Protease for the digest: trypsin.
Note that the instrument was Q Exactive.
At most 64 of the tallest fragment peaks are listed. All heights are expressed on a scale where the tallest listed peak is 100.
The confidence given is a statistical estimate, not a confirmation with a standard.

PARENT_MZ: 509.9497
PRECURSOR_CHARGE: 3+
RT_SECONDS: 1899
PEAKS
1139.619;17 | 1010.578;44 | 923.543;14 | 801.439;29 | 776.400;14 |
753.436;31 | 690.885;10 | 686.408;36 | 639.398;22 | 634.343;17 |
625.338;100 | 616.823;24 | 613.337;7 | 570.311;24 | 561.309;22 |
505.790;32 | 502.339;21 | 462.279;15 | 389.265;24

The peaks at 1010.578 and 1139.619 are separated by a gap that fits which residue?
Gap: 129.041 | Match: glutamate (E) | Residue mass: 129.043

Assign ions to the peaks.
462.28 y8^2, 502.34 y4, 505.79 y9^2, 561.31 y10-H2O^2, 570.31 y10^2, 625.34 y11-H2O^2, 634.34 y11^2, 639.40 y5, 690.89 y12^2, 753.44 y6, 923.54 y8, 1010.58 y9, 1139.62 y10

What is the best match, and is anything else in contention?
FLQESGLNHITIR
Confidence: very high

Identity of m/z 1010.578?
m/z 1010.578 is due to y9, that is, the last 9 residues (SGLNHITIR), charge 1+.

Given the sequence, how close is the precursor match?
The m/z should be 509.9475 in theory, so the error is +4.4 ppm.